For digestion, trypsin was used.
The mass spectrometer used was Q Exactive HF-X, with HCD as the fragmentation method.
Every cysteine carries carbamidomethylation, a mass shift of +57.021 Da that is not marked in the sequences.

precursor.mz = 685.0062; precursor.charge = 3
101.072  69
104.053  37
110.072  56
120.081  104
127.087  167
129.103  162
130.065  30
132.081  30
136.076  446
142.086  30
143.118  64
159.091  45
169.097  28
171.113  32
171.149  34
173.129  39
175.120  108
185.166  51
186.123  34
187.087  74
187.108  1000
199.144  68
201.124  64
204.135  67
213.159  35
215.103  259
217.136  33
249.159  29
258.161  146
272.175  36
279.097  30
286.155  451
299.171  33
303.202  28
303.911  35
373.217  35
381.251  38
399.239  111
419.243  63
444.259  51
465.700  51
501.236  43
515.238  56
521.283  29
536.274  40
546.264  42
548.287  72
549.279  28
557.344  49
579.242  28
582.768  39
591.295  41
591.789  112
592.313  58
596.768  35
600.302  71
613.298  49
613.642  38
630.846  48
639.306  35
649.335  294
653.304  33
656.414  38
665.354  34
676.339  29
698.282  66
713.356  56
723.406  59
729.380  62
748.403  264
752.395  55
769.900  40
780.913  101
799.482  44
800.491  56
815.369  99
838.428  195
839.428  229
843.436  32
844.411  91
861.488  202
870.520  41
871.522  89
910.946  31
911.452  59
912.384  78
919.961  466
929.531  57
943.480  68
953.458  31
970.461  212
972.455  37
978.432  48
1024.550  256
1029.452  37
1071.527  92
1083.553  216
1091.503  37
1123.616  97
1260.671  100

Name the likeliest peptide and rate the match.
DVYDDGKHVYLVTELMR
Estimated confidence: confident, 99%

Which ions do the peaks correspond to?
175.120 y1, 419.243 y3, 548.287 y4, 649.335 y5, 748.403 y6, 861.488 y7, 1024.550 y8, 1123.616 y9, 1260.671 y10, 630.846 y10++, 723.406 y12++, 780.913 y13++, 838.428 y14++, 919.961 y15++, 613.642 y15+++, 215.103 b2, 465.700 b8++, 1029.452 b9, 515.238 b9++, 596.768 b10++, 653.304 b11++, 910.946 y15-H2O++, 911.452 y15-NH3++, 912.384 b8-H2O, 187.108 a2, 173.129 VT-CO internal, 185.166 LV-CO internal, 186.123 GK internal, 201.124 VT internal, 213.159 LV internal, 279.097 YD internal, 104.053 immonium M, 110.072 immonium H, 136.076 immonium Y